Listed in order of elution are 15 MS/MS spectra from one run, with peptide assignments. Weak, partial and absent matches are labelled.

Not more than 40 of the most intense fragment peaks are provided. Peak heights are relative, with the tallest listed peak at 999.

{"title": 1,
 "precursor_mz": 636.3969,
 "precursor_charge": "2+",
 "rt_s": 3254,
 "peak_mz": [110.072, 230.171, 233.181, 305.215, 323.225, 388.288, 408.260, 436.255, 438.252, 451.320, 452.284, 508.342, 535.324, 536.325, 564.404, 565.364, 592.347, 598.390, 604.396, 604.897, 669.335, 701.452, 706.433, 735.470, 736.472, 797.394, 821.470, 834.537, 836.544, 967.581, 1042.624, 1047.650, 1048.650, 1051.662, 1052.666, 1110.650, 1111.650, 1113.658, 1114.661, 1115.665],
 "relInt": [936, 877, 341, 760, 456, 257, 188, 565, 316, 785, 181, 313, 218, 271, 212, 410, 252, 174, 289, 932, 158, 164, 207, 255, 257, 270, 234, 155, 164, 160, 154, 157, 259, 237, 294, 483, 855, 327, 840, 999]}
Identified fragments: 451.320 -> y1 | 508.342 -> y2 | 735.470 -> y5 | 834.537 -> y6 | 436.255 -> b1 | 535.324 -> b2 | 592.347 -> b3 | 604.396 -> y3-17 | 408.260 -> a1 | 305.215 -> tag ion | 536.325 -> b2 isotope | 736.472 -> y5 isotope
Possible peptides:
#1 (+304.21)-MVGGIGK(+304.21) via the M+2 peak (probable)
Explained intensity: 28%
Bonds covered: 5 of 6
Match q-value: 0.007
Residues whose order the peaks leave open: G4-I5

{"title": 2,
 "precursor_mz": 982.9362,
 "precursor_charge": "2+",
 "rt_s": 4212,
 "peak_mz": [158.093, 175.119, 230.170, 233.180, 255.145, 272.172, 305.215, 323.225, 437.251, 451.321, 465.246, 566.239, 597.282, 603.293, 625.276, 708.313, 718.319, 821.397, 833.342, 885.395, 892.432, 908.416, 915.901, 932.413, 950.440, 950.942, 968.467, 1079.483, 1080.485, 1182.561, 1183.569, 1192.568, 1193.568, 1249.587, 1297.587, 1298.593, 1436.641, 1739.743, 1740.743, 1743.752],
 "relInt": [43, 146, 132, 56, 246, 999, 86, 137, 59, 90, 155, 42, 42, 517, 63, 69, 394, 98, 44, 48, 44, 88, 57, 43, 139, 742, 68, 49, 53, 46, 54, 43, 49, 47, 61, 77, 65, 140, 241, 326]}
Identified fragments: 175.119 -> y1 | 272.172 -> y2 | 603.293 -> y5 | 718.319 -> y6 | 833.342 -> y7 | 932.413 -> y8 | 1079.483 -> y9 | 1192.568 -> y10 | 465.246 -> b1 | 625.276 -> b2 | 885.395 -> b4 | 158.093 -> y1-17 | 255.145 -> y2-17 | 708.313 -> b3-64 | 821.397 -> b4-64 | 968.467 -> b5-64 | 1182.561 -> b7-64 | 1297.587 -> b8-64 | 437.251 -> a1 | 597.282 -> a2 | 950.440 -> precursor-64(2+) | 305.215 -> tag ion | 950.942 -> precursor-64(2+) isotope | 1080.485 -> y9 isotope | 1183.569 -> b7-64 isotope | 1193.568 -> y10 isotope | 1298.593 -> b8-64 isotope
Possible peptides:
#1 (+304.21)-C(+57.02)C(+57.02)M(+15.99)LFVDDMAEPR via the M+1 peak (probable)
Explained intensity: 75%
Bonds covered: 10 of 12
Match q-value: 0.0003
Residues whose order the peaks leave open: M9-E11

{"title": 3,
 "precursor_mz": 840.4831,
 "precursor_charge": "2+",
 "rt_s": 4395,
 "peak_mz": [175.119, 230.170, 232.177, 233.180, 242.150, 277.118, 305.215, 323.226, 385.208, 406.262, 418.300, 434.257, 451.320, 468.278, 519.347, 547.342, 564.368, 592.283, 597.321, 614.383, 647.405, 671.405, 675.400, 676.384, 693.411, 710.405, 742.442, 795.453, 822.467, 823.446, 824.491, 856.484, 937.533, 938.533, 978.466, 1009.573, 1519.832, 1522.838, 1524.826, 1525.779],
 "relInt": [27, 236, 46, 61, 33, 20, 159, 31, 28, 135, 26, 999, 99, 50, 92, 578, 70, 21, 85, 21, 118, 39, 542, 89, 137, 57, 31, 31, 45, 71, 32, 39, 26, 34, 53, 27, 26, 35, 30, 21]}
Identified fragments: 451.320 -> y1 | 614.383 -> y2 | 671.405 -> y3 | 742.442 -> y4 | 856.484 -> y5 | 468.278 -> b1 | 597.321 -> b2 | 710.405 -> b3 | 937.533 -> b5 | 305.215 -> tag ion | 938.533 -> b5 isotope
Possible peptides:
#1 (+304.21)-YELLNAGYK(+304.21) via the M+1 peak (probable)
Explained intensity: 15%
Bonds covered: 8 of 8
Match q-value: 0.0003
Residues whose order the peaks leave open: none

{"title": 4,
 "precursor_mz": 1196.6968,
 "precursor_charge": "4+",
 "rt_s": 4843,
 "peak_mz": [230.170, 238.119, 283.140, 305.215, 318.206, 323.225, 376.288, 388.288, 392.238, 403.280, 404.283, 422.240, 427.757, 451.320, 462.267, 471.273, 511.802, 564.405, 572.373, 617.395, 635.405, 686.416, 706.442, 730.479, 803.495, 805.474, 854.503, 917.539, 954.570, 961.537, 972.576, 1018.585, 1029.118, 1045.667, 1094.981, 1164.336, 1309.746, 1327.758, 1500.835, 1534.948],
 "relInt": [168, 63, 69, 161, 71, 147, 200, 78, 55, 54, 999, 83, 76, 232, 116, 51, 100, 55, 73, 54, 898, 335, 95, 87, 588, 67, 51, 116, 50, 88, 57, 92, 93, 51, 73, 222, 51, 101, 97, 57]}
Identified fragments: 451.320 -> y1 | 635.405 -> y3 | 318.206 -> y3(2+) | 706.442 -> y4 | 803.495 -> y5 | 917.539 -> y6 | 1018.585 -> y7 | 1500.835 -> y12 | 961.537 -> y17(2+) | 404.283 -> b1 | 572.373 -> b3 | 686.416 -> b4 | 854.503 -> b6 | 1327.758 -> b11 | 972.576 -> b14(2+) | 1029.118 -> b15(2+) | 954.570 -> b20(3+) | 1094.981 -> b25(3+) | 617.395 -> y3-18 | 1309.746 -> b11-18 | 376.288 -> a1 | 283.140 -> internal PAN | 422.240 -> internal PPGAV | 730.479 -> internal PSK(+304.21)L | 805.474 -> internal PTSSK(+304.21) | 305.215 -> tag ion
Possible peptides:
#1 (+304.21)-VPANPASVSTVPSK(+304.21)LPTSSK(+304.21)PPGAVPSNALTNPAPSK(+304.21) via the M+1 peak (probable)
Explained intensity: 79%
Bonds covered: 15 of 36
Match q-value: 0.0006
Residues whose order the peaks leave open: P2-A3, P5-A6, S7-V11, P12-K14, P16-K20, P21-V25, P26-L30, P35-S36

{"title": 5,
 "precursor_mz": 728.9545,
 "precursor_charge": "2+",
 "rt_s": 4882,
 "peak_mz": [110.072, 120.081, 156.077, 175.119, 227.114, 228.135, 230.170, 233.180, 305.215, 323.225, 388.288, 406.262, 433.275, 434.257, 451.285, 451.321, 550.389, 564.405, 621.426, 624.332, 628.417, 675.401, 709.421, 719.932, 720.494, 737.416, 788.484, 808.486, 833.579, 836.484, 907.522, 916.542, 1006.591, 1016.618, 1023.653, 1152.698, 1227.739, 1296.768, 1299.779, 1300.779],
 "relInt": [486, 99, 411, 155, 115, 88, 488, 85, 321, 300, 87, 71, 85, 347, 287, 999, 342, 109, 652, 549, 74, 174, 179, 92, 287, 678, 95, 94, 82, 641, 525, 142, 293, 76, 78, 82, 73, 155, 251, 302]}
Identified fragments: 451.321 -> y1 | 550.389 -> y2 | 621.426 -> y3 | 720.494 -> y4 | 833.579 -> y5 | 1023.653 -> y6 | 434.257 -> b1 | 624.332 -> b2 | 737.416 -> b3 | 836.484 -> b4 | 907.522 -> b5 | 1006.591 -> b6 | 406.262 -> a1 | 709.421 -> a3 | 808.486 -> a4 | 305.215 -> tag ion
Possible peptides:
#1 (+304.21)-EW(+3.99)LVAVK(+304.21) (probable)
Explained intensity: 59%
Bonds covered: 6 of 6
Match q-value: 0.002
Residues whose order the peaks leave open: none

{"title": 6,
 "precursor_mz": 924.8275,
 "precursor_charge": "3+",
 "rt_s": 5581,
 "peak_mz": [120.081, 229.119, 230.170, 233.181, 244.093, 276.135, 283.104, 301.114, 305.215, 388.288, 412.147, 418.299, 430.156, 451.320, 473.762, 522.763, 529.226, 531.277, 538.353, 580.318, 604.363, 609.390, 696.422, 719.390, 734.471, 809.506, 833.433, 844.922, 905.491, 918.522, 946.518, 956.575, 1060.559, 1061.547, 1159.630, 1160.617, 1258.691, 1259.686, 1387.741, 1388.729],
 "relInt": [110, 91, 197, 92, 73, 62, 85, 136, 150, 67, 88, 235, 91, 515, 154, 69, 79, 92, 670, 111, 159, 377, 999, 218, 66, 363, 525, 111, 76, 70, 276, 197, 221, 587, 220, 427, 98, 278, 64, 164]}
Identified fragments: 451.320 -> y1 | 538.353 -> y2 | 609.390 -> y3 | 696.422 -> y4 | 809.506 -> y5 | 956.575 -> y6 | 418.299 -> b1 | 604.363 -> b3 | 719.390 -> b4 | 833.433 -> b5 | 946.518 -> b6 | 1061.547 -> b7 | 1160.617 -> b8 | 1259.686 -> b9 | 1388.729 -> b10 | 918.522 -> a6 | 229.119 -> internal IN(+0.98) | 244.093 -> internal NE | 276.135 -> internal QF | 283.104 -> internal EGN-18 | 301.114 -> internal EGN | 430.156 -> internal EGNE | 120.081 -> immonium F | 305.215 -> tag ion
Possible peptides:
#1 (+304.21)-LGEDNIN(+0.98)VVEGNEQFISASK(+304.21) (probable)
#2 (+304.21)-LGEDNINVVEGN(+0.98)EQFISASK(+304.21) (outside chance)
Explained intensity: 79%
Bonds covered: 15 of 19
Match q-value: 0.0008
Residues whose order the peaks leave open: G2-E3, G11-Q14

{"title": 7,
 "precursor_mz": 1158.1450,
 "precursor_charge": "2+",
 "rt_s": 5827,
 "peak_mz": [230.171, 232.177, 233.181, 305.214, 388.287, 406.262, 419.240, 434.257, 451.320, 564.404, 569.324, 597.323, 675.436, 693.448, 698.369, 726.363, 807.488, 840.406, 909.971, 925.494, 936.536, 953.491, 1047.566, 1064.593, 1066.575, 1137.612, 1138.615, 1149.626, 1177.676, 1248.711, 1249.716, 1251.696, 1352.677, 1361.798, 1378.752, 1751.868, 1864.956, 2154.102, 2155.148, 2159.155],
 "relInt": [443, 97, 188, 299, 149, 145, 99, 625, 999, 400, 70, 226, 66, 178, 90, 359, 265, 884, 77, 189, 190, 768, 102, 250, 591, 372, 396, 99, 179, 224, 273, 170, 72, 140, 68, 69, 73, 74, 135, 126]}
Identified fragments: 451.320 -> y1 | 564.404 -> y2 | 693.448 -> y3 | 807.488 -> y4 | 936.536 -> y5 | 1064.593 -> y6 | 1177.676 -> y7 | 1248.711 -> y8 | 1361.798 -> y9 | 434.257 -> b1 | 597.323 -> b2 | 726.363 -> b3 | 840.406 -> b4 | 953.491 -> b5 | 1066.575 -> b6 | 1137.612 -> b7 | 1378.752 -> b9 | 675.436 -> y3-18 | 1047.566 -> y6-17 | 406.262 -> a1 | 569.324 -> a2 | 698.369 -> a3 | 925.494 -> a5 | 305.214 -> tag ion | 1138.615 -> b7 isotope | 1249.716 -> y8 isotope
Possible peptides:
#1 (+304.21)-EYENIIALQENELK(+304.21) via the M+1 peak (secure)
Explained intensity: 82%
Bonds covered: 13 of 13
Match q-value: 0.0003
Residues whose order the peaks leave open: none

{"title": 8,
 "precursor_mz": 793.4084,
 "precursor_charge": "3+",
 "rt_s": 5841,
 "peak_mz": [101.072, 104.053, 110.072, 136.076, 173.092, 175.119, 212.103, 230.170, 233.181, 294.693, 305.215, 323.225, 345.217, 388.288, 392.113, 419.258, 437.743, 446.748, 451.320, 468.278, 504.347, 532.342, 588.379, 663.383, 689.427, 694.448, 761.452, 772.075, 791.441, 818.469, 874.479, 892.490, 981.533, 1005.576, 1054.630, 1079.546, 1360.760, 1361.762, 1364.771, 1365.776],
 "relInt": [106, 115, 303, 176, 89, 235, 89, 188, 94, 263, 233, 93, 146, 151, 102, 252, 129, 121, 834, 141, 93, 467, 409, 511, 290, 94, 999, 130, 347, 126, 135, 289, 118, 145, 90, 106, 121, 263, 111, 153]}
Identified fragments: 451.320 -> y1 | 588.379 -> y2 | 294.693 -> y2(2+) | 689.427 -> y3 | 345.217 -> y3(2+) | 818.469 -> y4 | 981.533 -> y5 | 419.258 -> b1 | 532.342 -> b2 | 663.383 -> b3 | 791.441 -> b4 | 892.490 -> b5 | 1005.576 -> b6 | 874.479 -> b5-18 | 504.347 -> a2 | 392.113 -> internal M(+15.99)ED | 101.072 -> immonium Q | 104.053 -> immonium M | 110.072 -> immonium H | 136.076 -> immonium Y | 305.215 -> tag ion
Possible peptides:
#1 (+304.21)-NLMQTLM(+15.99)EDYETHK(+304.21) via the M+1 peak (secure)
Explained intensity: 62%
Bonds covered: 11 of 13
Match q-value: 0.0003
Residues whose order the peaks leave open: M7-D9

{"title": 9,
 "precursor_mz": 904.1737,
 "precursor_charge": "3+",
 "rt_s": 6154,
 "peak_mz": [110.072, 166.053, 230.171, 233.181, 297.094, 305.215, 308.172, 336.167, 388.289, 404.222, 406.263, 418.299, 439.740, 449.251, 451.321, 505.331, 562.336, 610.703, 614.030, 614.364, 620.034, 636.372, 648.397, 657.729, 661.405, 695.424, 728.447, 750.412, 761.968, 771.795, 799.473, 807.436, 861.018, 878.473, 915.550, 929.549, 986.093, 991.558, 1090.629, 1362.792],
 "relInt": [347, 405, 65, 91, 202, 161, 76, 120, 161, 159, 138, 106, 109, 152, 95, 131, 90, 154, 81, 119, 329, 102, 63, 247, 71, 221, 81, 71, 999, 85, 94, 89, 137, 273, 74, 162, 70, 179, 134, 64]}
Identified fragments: 166.053 -> y1 | 297.094 -> y2 | 406.263 -> b1 | 505.331 -> b2 | 636.372 -> b3 | 750.412 -> b4 | 807.436 -> b5 | 878.473 -> b6 | 991.558 -> b7 | 1090.629 -> b8 | 761.968 -> b9(2+) | 861.018 -> b11(2+) | 929.549 -> b12(2+) | 986.093 -> b13(2+) | 336.167 -> internal PTH | 449.251 -> internal PTHI | 562.336 -> internal PTHII | 661.405 -> internal PTHIIV | 110.072 -> immonium H | 305.215 -> tag ion
Possible peptides:
#1 (+304.21)-TVMNGALVK(+304.21)PTHIIVETMM(+15.99) via the M+1 peak (probable)
#2 (+304.21)-TVMNGALVK(+304.21)PTHIIVETM(+15.99)M via the M+1 peak (outside chance)
Explained intensity: 62%
Bonds covered: 14 of 18
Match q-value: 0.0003
Residues whose order the peaks leave open: P10-T11, I14-T17

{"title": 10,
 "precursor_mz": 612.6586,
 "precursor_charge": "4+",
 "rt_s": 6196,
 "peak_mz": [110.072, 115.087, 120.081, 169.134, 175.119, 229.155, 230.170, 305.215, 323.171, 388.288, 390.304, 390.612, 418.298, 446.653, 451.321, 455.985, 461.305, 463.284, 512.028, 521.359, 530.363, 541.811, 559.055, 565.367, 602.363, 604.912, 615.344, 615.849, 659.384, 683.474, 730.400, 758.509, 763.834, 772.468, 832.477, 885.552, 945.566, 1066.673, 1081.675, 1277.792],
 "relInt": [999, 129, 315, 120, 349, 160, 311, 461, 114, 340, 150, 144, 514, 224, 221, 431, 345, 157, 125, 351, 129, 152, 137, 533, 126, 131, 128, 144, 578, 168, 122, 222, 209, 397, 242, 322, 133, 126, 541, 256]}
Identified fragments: 175.119 -> y1 | 602.363 -> y5 | 659.384 -> y6 | 772.468 -> y7 | 885.552 -> y8 | 1081.675 -> y10 | 1277.792 -> y12 | 390.612 -> b2(3+) | 683.474 -> b4(2+) | 455.985 -> b4(3+) | 521.359 -> b6(3+) | 559.055 -> b7(3+) | 305.215 -> tag ion
Possible peptides:
#1 (+304.21)-K(+304.21)K(+304.21)PVPVLLGSLLNR via the M+1 peak (secure)
Explained intensity: 40%
Bonds covered: 7 of 13
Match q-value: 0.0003
Residues whose order the peaks leave open: K1-K2, P3-V4, P5-V6, S10-N13

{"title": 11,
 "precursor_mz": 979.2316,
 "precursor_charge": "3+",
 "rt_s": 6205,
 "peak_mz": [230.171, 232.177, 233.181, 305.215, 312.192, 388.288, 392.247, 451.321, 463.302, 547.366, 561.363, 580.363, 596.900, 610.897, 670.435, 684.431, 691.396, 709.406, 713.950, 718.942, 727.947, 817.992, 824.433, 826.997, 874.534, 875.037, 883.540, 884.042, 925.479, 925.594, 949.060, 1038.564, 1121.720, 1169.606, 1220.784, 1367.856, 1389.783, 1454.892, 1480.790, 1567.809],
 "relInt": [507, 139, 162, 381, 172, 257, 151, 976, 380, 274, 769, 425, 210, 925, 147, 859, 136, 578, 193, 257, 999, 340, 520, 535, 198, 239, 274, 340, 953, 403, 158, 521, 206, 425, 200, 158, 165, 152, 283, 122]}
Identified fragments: 451.321 -> y1 | 580.363 -> y2 | 709.406 -> y3 | 824.433 -> y4 | 925.479 -> y5 | 1038.564 -> y6 | 1169.606 -> y7 | 1480.790 -> y10 | 1567.809 -> y11 | 392.247 -> b1 | 925.594 -> b3 | 463.302 -> b3(2+) | 1121.720 -> b5 | 561.363 -> b5(2+) | 1220.784 -> b6 | 610.897 -> b6(2+) | 1367.856 -> b7 | 684.431 -> b7(2+) | 1454.892 -> b8 | 727.947 -> b8(2+) | 826.997 -> b10(2+) | 883.540 -> b11(2+) | 949.060 -> b12(2+) | 691.396 -> y3-18 | 718.942 -> b8-18(2+) | 817.992 -> b10-18(2+) | 874.534 -> b11-18(2+) | 312.192 -> internal PTL | 305.215 -> tag ion | 875.037 -> b11-18(2+) isotope | 884.042 -> b11(2+) isotope
Possible peptides:
#1 (+304.21)-STK(+304.21)PVVFSPTLMLTDEEK(+304.21) via the M+1 peak (secure)
Explained intensity: 86%
Bonds covered: 14 of 17
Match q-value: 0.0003
Residues whose order the peaks leave open: T2-K3, P4-V5, P9-T10

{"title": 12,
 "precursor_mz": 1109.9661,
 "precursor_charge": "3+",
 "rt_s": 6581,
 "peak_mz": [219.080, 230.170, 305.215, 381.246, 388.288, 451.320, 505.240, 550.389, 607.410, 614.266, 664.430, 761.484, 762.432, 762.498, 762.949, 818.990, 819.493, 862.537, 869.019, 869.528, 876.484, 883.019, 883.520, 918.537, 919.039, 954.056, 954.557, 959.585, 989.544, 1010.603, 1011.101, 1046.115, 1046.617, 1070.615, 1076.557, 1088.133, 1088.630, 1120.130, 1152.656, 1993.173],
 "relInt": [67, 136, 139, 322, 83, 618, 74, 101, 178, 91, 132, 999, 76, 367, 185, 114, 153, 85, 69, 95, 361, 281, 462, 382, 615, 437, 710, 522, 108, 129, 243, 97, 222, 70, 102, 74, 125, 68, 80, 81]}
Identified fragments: 451.320 -> y1 | 550.389 -> y2 | 607.410 -> y3 | 664.430 -> y4 | 761.484 -> y5 | 381.246 -> y5(2+) | 862.537 -> y6 | 959.585 -> y7 | 1088.630 -> y8 | 818.990 -> b13(2+) | 883.019 -> b14(2+) | 918.537 -> b15(2+) | 954.056 -> b16(2+) | 1010.603 -> b17(2+) | 1046.115 -> b18(2+) | 1070.615 -> y8-18 | 219.080 -> internal AM(+15.99) | 305.215 -> tag ion | 819.493 -> b13(2+) isotope | 883.520 -> b14(2+) isotope | 919.039 -> b15(2+) isotope | 954.557 -> b16(2+) isotope | 1011.101 -> b17(2+) isotope | 1046.617 -> b18(2+) isotope
Possible peptides:
#1 (+304.21)-GLQVRPAPLSAELQAALAM(+15.99)EPTPGGVK(+304.21) via the M+2 peak (favoured)
#2 (+304.21)-GLQ(+0.98)VRPAPLSAELQAALAM(+15.99)EPTPGGVK(+304.21) via the M+1 peak (outside chance)

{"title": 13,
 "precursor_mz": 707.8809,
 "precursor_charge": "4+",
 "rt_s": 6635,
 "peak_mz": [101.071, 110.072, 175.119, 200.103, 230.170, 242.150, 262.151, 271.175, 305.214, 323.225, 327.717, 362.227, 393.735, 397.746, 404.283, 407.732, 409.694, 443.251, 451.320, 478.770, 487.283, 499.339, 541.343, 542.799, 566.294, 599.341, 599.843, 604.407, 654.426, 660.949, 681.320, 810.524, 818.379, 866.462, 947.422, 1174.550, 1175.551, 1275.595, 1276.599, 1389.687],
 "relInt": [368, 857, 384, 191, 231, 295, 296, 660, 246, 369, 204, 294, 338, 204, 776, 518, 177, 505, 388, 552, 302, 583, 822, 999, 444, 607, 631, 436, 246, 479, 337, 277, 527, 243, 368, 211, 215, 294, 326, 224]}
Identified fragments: 175.119 -> y1 | 566.294 -> y4 | 681.320 -> y5 | 818.379 -> y6 | 409.694 -> y6(2+) | 947.422 -> y7 | 1174.550 -> y9 | 1275.595 -> y10 | 404.283 -> b1 | 541.343 -> b2 | 271.175 -> b2(2+) | 654.426 -> b3 | 327.717 -> b3(2+) | 407.732 -> b4(2+) | 443.251 -> b5(2+) | 478.770 -> b6(2+) | 542.799 -> b7(2+) | 599.341 -> b8(2+) | 200.103 -> internal AQ | 242.150 -> internal QL | 101.071 -> immonium Q | 110.072 -> immonium H | 305.214 -> tag ion | 599.843 -> b8(2+) isotope | 1175.551 -> y9 isotope | 1276.599 -> y10 isotope
Possible peptides:
#1 (+304.21)-VHLC(+57.02)AAQLLQLTNLEHDVYER via the M+2 peak (secure)
Explained intensity: 72%
Bonds covered: 15 of 20
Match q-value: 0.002
Residues whose order the peaks leave open: L9-L11, N13-L14, V18-E20

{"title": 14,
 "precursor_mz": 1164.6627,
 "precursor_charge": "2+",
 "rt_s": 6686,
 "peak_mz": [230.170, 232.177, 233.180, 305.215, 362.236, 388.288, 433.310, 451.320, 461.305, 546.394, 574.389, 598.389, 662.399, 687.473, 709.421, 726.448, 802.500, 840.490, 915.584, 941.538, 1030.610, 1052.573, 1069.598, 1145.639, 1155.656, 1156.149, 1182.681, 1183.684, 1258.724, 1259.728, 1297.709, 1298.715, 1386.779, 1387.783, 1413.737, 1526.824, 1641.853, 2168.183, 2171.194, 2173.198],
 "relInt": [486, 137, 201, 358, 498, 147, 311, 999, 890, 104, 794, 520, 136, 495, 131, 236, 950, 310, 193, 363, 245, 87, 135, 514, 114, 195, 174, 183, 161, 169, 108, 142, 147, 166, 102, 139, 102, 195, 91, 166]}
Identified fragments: 451.320 -> y1 | 598.389 -> y2 | 726.448 -> y3 | 840.490 -> y4 | 941.538 -> y5 | 1069.598 -> y6 | 1182.681 -> y7 | 1297.709 -> y8 | 362.236 -> b1 | 461.305 -> b2 | 574.389 -> b3 | 687.473 -> b4 | 802.500 -> b5 | 915.584 -> b6 | 1030.610 -> b7 | 1145.639 -> b8 | 1258.724 -> b9 | 1386.779 -> b10 | 709.421 -> y3-17 | 1052.573 -> y6-17 | 433.310 -> a2 | 546.394 -> a3 | 1155.656 -> precursor-17(2+) | 305.215 -> tag ion | 1156.149 -> precursor-17(2+) isotope | 1183.684 -> y7 isotope | 1259.728 -> b9 isotope | 1298.715 -> y8 isotope | 1387.783 -> b10 isotope
Possible peptides:
#1 (+304.21)-GVLLDIDDLQTNQFK(+304.21) via the M+1 peak (secure)
Explained intensity: 84%
Bonds covered: 14 of 14
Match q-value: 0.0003
Residues whose order the peaks leave open: none

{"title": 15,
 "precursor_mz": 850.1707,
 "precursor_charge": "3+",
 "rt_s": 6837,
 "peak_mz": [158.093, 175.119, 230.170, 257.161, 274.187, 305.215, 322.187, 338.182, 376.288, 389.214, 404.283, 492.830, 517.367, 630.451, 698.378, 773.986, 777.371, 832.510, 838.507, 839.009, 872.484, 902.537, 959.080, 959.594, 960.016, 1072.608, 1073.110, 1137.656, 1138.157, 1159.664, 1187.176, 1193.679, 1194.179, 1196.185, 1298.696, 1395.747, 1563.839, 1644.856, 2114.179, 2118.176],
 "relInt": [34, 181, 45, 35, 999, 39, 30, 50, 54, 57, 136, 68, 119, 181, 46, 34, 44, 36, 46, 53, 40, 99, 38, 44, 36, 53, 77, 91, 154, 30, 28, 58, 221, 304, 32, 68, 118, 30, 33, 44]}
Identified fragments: 175.119 -> y1 | 274.187 -> y2 | 389.214 -> y3 | 872.484 -> y7 | 1298.696 -> y11 | 1395.747 -> y12 | 698.378 -> y12(2+) | 1563.839 -> y14 | 1072.608 -> y19(2+) | 404.283 -> b1 | 517.367 -> b2 | 630.451 -> b3 | 492.830 -> b6(2+) | 773.986 -> b12(2+) | 838.507 -> b13(2+) | 902.537 -> b14(2+) | 959.080 -> b15(2+) | 1137.656 -> b18(2+) | 158.093 -> y1-17 | 257.161 -> y2-17 | 376.288 -> a1 | 305.215 -> tag ion | 839.009 -> b13(2+) isotope | 1073.110 -> y19(2+) isotope | 1138.157 -> b18(2+) isotope
Possible peptides:
#1 (+304.21)-VLLPTRPAPPTVEQILEDVR via the M+1 peak (secure)
Explained intensity: 73%
Bonds covered: 13 of 19
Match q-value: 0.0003
Residues whose order the peaks leave open: P4-R6, P7-A8, P10-V12, L16-E17

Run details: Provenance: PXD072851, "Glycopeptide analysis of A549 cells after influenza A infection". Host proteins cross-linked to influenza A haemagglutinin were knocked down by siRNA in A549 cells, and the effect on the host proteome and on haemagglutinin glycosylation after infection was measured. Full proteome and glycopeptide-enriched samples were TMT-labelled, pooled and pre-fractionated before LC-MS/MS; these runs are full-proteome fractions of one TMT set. Sample details: organism: Homo sapiens; influenza A virus; strain: A549; material: cells; fraction: F13. Protease used: trypsin. The technique used to fragment the peptides was HCD.